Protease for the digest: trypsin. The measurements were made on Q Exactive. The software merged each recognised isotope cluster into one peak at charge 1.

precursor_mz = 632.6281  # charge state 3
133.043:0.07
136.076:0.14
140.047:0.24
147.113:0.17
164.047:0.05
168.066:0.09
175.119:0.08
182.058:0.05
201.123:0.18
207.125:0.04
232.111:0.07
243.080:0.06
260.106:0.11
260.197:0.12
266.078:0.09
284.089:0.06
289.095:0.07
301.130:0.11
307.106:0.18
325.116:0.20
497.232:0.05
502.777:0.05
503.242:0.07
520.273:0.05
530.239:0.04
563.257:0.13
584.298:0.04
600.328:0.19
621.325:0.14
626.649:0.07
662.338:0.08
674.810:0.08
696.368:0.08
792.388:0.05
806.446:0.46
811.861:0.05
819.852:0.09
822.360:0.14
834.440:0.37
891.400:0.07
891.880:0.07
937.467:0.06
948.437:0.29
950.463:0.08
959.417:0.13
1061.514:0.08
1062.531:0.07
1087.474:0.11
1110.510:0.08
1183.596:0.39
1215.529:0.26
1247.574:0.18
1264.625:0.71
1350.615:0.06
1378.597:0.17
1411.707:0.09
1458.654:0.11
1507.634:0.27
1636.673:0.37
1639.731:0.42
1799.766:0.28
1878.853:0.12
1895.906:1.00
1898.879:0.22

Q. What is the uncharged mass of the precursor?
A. 1894.862 Da [(m/z − 1.00728) × 3].

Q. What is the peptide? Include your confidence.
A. {"RGDAYVC(cam)HQQYEEIK": 0.99}

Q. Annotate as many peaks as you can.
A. {"b13": 1636.673, "prec^2": 948.437, "b12": 1507.634, "b10": 1215.529, "b11": 1378.597, "y1": 147.113, "immonium Y": 136.076, "b7": 822.360, "b8": 959.417, "b5": 563.257, "y2": 260.197, "b9": 1087.474, "immonium C(cam)": 133.043, "y7": 937.467, "y6-17": 792.388}